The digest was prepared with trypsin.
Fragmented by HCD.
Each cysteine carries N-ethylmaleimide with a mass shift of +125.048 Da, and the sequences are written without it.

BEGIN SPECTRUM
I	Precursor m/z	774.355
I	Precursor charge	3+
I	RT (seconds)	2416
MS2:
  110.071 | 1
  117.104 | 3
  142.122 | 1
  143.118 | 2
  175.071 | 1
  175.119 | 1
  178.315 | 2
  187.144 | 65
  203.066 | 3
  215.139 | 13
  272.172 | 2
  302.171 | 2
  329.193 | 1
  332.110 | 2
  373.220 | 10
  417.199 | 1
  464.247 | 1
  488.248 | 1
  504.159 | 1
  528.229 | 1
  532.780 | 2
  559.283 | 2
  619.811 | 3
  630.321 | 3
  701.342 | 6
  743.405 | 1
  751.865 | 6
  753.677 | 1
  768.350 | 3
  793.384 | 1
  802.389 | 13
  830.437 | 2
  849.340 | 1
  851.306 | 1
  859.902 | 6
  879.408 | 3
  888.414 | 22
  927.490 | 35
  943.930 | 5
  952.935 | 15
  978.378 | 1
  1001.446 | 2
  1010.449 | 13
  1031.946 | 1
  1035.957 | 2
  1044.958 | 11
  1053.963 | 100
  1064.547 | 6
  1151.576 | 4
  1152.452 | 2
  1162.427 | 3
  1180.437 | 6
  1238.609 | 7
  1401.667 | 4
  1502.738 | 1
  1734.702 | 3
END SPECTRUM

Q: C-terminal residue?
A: Arginine (R)

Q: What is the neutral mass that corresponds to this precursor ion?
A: Applying (m/z − 1.00728) × 3 yields 2320.043 Da.

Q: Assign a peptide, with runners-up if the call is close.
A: TISDEGDTTYSSHPSLAADTPR
How sure: 0.99
Other candidates: n/a

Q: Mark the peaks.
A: {"imm(H)": 110.07, "int SS": 175.07, "y1": 175.12, "a2": 187.14, "int SD": 203.07, "b2": 215.14, "y2": 272.17, "b3": 302.17, "int SDE": 332.11, "y3": 373.22, "b4": 417.20, "y9 2+": 464.25, "y4": 488.25, "b5-H2O": 528.23, "y10 2+": 532.78, "y5": 559.28, "y12 2+": 619.81, "y6": 630.32, "y13 2+": 701.34, "y7": 743.41, "y14 2+": 751.87, "precursor-H2O 3+": 768.35, "y15-H2O 2+": 793.38, "y15 2+": 802.39, "y8": 830.44, "y16 2+": 859.90, "y17-H2O 2+": 879.41, "y17 2+": 888.41, "y9": 927.49, "y18-H2O 2+": 943.93, "y18 2+": 952.94, "y19-H2O 2+": 1001.45, "y19 2+": 1010.45, "y20-H2O 2+": 1044.96, "y20 2+": 1053.96, "y10": 1064.55, "y11": 1151.58, "y12": 1238.61, "y13": 1401.67}

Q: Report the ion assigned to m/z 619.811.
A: At m/z 619.811 the ion is y12 2+, which denotes the last 12 residues (SSHPSLAADTPR), charge 2+.

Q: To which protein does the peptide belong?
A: DASH complex subunit ASK1 (FGENESH: predicted gene_1.450, A0A0K3C4M6, Rhodotorula toruloides), residues 127 to 148.

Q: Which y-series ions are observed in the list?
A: y1, y2, y3, y4, y5, y6, y7, y8, y9, y10, y11, y12, y13, y14, y15, y16, y17, y18, y19 and y20.